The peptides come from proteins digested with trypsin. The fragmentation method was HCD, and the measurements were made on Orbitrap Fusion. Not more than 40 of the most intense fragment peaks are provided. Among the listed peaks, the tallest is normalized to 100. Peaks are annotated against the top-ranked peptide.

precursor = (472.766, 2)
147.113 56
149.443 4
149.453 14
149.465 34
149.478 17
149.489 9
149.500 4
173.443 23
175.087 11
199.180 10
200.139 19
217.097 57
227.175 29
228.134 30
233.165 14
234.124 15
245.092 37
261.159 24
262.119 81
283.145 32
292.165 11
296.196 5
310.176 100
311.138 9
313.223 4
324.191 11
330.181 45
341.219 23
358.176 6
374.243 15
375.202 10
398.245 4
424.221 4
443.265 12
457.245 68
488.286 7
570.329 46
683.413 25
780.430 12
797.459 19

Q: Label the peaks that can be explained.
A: 147.113: y1+ +K, 310.176: y2+ +Y, 457.245: y3+ +F, 570.329: y4+ +L, 683.413: y5+ +I, 797.459: y6+ +N, 262.119: b2+ +FN, 375.202: b3+ +I, 488.286: b4+ +L, 292.165: y2-H2O+, 780.430: y6-NH3+, 245.092: b2-NH3+, 358.176: b3-NH3+, 234.124: a2+, 199.180: int. IL-CO, 200.139: int. NI-CO, 227.175: int. IL, 228.134: int. NI, 233.165: int. LF-CO, 261.159: int. LF, 283.145: int. FY-CO, 311.138: int. FY, 341.219: int. NIL, 374.243: int. ILF, 424.221: int. LFY

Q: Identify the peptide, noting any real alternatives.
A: FNILFYK - very strong

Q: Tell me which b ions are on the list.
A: b2, b3 and b4.

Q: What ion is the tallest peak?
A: m/z 310.176, ion y2+, the last 2 residues (YK), charge 1+.

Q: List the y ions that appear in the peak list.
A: y1, y2, y3, y4, y5 and y6.